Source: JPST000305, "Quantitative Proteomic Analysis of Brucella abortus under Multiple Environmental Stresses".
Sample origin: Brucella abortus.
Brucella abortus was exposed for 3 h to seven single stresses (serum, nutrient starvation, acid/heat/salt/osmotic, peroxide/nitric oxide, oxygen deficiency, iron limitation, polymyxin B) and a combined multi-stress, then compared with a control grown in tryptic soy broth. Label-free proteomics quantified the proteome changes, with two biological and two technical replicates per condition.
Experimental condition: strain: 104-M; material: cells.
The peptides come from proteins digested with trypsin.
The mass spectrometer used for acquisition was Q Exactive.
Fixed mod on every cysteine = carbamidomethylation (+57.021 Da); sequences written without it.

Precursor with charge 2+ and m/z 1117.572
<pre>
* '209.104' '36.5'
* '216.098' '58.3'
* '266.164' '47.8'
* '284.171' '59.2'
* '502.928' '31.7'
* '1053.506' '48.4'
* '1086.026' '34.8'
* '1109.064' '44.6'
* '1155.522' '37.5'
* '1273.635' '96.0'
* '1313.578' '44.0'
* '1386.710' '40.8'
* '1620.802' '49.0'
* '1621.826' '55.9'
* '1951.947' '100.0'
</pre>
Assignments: 209.104 is int AH, 216.098 is b2, 284.171 is y2, 1109.064 is precursor-NH3++, 1155.522 is b11, 1273.635 is y12, 1386.710 is y13, 1620.802 is y15
Candidate sequences:
#1 TNVEGIYAIGDVVQGPMLAHK with a sodium ion in place of a proton (+21.982 Da); the site is not settled - 40%
#2 other - 60%
Measured neutral mass: 2233.129 Da